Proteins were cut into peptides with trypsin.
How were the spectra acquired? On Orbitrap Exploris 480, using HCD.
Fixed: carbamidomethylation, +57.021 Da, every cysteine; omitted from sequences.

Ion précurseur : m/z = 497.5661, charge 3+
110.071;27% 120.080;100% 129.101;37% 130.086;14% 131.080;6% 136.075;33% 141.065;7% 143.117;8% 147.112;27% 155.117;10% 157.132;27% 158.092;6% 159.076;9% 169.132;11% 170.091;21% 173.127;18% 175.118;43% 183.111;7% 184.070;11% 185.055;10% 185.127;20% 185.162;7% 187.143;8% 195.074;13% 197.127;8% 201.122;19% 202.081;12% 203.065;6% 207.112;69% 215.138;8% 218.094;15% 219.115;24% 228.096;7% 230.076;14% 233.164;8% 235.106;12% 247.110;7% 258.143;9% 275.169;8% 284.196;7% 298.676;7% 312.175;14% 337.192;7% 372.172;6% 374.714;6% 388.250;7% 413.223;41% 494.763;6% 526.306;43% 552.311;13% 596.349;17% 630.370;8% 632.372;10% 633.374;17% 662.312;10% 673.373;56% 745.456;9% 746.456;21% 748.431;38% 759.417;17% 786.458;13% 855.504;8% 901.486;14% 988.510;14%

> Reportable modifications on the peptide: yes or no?
None.

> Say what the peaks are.
immonium F at 120.080, y5 at 673.373, y1 at 175.118, y4 at 526.306, y3 at 413.223, immonium H at 110.071, b2 at 230.076, y2 at 312.175, y7 at 901.486, y8 at 988.510, y6 at 786.458, a2 at 202.081, y5²⁺ at 337.192, y8²⁺ at 494.763, y1-NH3 at 158.092

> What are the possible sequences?
NDDGTSDIFLTHR
Chance of being right: 99%

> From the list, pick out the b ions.
b2.

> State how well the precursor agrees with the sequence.
By calculation the m/z is 497.5672, which means an error of -2.2 ppm.

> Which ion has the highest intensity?
Assignment for m/z 120.080: immonium F, i.e. the immonium ion of phenylalanine.